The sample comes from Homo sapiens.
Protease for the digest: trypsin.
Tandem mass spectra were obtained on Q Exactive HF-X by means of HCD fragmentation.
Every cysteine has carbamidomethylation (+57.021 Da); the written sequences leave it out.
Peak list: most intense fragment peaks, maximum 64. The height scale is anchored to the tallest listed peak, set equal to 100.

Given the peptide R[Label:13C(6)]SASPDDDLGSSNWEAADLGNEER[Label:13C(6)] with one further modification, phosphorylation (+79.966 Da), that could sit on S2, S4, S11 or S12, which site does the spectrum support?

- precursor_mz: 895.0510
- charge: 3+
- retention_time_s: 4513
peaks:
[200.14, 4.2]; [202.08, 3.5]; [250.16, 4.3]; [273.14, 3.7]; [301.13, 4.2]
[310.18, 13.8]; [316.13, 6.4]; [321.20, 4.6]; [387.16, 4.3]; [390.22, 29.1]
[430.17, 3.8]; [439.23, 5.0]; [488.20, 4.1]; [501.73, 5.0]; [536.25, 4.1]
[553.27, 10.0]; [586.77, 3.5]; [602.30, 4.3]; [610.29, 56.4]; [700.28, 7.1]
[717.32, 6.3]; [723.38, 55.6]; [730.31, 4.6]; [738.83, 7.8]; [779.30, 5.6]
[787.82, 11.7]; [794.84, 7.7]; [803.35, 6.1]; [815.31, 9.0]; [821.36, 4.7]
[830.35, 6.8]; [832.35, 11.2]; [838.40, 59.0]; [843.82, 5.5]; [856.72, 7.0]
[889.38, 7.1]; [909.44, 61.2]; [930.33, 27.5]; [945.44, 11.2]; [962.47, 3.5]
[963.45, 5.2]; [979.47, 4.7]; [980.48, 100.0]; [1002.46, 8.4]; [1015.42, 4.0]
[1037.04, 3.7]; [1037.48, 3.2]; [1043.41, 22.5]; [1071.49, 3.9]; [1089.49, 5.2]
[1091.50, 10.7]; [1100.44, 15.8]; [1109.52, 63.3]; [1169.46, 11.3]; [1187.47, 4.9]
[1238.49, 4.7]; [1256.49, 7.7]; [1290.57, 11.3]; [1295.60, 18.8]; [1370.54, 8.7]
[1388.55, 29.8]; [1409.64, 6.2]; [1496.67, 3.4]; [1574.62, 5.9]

What is seen for b2 at 250.16 and b3 at 321.20 fits S4 and does not fit S2. S4 fits b8 at 930.33, b9 at 1043.41 and b10 at 1100.44; the alternative, S11, fails to. The signal assigned to b8 at 930.33, b9 at 1043.41 and b10 at 1100.44 is compatible with S4 and not with S12. The site is S4, and the peptide is written R[Label:13C(6)]SAS[Phospho]PDDDLGSSNWEAADLGNEER[Label:13C(6)].

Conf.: 0.98
Peak labels:
mz,ion
980.48,y9
1109.52,y10
909.44,y8
838.40,y7
610.29,y5
723.38,y6
1388.55,b13
390.22,b4-H3PO4
930.33,b8
1043.41,b9
1295.60,y11
1100.44,b10
310.18,y2
787.82,b14++
1169.46,b11-H2O
1290.57,b13-H3PO4
832.35,b8-H3PO4
945.44,b9-H3PO4
1091.50,y10-H2O
553.27,y4
815.31,b7
1370.54,b13-H2O
1002.46,b10-H3PO4
738.83,b14-H3PO4++
1256.49,b12-H2O
889.38,precursor-NH3+++
700.28,b6
316.13,internal WE
717.32,b7-H3PO4
1409.64,y12
803.35,b15-H3PO4++
1574.62,b14
779.30,b14-NH3++
843.82,b15-NH3++
963.45,y9-NH3
1089.49,b11-H3PO4
501.73,b10-H3PO4++
439.23,y3
1187.47,b11
321.20,b3
250.16,b2
602.30,b6-H3PO4
301.13,internal NW
536.25,y4-NH3
488.20,b4
1015.42,a9
430.17,internal NWE
273.14,internal NW-CO
962.47,y9-H2O
202.08,internal SN
1496.67,y13